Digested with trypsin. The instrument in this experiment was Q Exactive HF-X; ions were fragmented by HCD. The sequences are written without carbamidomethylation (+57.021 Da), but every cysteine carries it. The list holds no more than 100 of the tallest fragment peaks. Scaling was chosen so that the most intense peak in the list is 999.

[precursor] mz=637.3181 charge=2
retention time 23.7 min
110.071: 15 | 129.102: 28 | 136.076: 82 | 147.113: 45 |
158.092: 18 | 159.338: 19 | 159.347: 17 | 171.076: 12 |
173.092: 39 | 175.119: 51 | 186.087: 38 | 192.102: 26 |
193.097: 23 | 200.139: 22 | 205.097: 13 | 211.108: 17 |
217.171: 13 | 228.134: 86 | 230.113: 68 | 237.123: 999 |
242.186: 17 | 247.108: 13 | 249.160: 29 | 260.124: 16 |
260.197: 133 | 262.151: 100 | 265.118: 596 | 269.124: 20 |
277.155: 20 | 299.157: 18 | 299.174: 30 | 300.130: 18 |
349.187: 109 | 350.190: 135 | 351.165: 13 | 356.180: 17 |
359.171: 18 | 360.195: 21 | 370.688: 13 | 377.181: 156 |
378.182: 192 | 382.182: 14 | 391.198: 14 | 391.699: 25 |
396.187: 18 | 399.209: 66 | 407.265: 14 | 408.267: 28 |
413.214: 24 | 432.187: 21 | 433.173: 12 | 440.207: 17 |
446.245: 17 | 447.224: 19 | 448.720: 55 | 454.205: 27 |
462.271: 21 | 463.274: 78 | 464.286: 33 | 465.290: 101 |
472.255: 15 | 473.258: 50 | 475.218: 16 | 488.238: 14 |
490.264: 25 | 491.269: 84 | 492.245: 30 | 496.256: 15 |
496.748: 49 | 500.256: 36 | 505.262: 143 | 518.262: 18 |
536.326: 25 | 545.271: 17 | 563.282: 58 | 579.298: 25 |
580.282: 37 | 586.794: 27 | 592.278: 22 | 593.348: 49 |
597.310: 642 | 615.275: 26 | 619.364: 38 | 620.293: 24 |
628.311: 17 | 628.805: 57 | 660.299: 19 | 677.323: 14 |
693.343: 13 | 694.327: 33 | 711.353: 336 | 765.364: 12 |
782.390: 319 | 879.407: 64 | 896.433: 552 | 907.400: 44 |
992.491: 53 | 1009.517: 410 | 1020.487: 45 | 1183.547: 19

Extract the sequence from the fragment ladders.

The precursor appears at m/z 637.3181 with charge 2+; its neutral mass is 1272.622 Da.

The y series is read from the C-terminus and starts from water plus a proton (19.018):
y1 175.119: +156.101 = R
y2 262.151: +87.032 = S
y3 399.209: +137.058 = H
y4 500.256: +101.047 = T
y5 597.310: +97.054 = P
y6 711.353: +114.043 = N
y7 782.390: +71.037 = A
y8 896.433: +114.043 = N
y9 1009.517: +113.084 = L/I
Final y -> MH+: 264.11 = a gap, perhaps T + Y

The b ions, taken from the N-terminus, build up from a proton (1.007):
b2 265.118: +264.111 = a gap, perhaps T + Y
b4 492.245: +227.127 = a gap, perhaps A + R, or L/I + N, or Q + V
b5 563.282: +71.037 = A
b6 677.323: +114.041 = N

That gives <264.111>LNANPTHSR; these steps do not settle the rest. I and L are not distinguished.

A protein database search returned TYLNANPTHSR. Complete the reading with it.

- TY: calculated 264.111, observed 264.111
Total: 1272.621 Da calculated, 1272.622 Da from the precursor.

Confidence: high, 99%
Assignments:
110.071	imm(H)
136.076	imm(Y)
158.092	y1-NH3+
175.119	y1+
186.087	int. NA
200.139	int. LN-CO
228.134	int. LN
237.123	a2+
247.108	b2-H2O+
249.160	int. YL-CO
262.151	y2+
265.118	b2+
277.155	int. YL
299.157	y5++
300.130	int. NAN
356.180	y6++
360.195	b3-H2O+
382.182	y3-NH3+
391.198	int. YLN
391.699	y7++
399.209	y3+
413.214	int. LNAN
440.207	y8-NH3++
448.720	y8++
475.218	b4-NH3+
492.245	b4+
496.256	y9-H2O++
496.748	y9-NH3++
500.256	y4+
505.262	y9++
545.271	b5-H2O+
563.282	b5+
579.298	y5-H2O+
580.282	y5-NH3+
586.794	y10++
597.310	y5+
628.311	parent-H2O++
628.805	parent-NH3++
660.299	b6-NH3+
677.323	b6+
693.343	y6-H2O+
694.327	y6-NH3+
711.353	y6+
765.364	y7-NH3+
782.390	y7+
879.407	y8-NH3+
896.433	y8+
992.491	y9-NH3+
1009.517	y9+